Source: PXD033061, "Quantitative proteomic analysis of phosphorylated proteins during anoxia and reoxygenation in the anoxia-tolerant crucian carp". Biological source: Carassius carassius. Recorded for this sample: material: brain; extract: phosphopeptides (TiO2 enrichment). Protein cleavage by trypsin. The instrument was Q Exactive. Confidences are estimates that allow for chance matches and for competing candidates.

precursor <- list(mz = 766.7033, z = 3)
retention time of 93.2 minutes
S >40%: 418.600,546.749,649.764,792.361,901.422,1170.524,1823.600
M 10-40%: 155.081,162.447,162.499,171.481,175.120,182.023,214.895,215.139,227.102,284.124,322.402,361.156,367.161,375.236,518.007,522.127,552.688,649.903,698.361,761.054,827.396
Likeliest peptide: GPETIFAGQNLNDNEWHTVR (0.90)
Modifications: none
Calculated mass: 2297.0825 Da
Explained intensity: 27%
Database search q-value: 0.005
Order not fixed by the main ion series: G1-P2, T4-F6, A7-L11, N12-E15, W16-H17, T18-V19
Ions assigned: 1170.52 = y9, 827.40 = y14++, 698.36 = y5, 375.24 = y3, 284.12 = b3, 175.12 = y1, 367.16 = b4-H2O, 155.08 = b2